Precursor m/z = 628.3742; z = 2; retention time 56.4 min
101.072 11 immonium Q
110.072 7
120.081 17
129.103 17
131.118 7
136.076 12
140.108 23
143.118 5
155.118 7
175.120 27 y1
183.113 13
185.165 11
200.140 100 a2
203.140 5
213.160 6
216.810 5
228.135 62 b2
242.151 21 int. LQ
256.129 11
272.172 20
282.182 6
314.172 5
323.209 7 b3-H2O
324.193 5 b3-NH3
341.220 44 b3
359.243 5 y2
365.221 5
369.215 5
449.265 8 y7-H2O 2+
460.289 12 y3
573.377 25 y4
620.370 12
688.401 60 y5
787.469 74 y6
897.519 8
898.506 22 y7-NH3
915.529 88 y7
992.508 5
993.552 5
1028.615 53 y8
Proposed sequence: NLLQVDLTK(prop)R
Estimated probability: 0.90
Modifications: propionylation on K9
Molecular formula: C55H98N16O17
Theoretical neutral mass: 1254.7296 Da
Matched intensity: 74%
Bonds covered: 8 of 9
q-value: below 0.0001
Stretches of unproven order: N1-L2

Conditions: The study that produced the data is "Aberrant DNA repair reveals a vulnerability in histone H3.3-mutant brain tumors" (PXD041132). Species: Homo sapiens. Recorded for this sample: strain: U2OS; material: cells (histone gel bands from total extract). Cleaved with trypsin. Instrument: Q Exactive HF; fragmentation: HCD.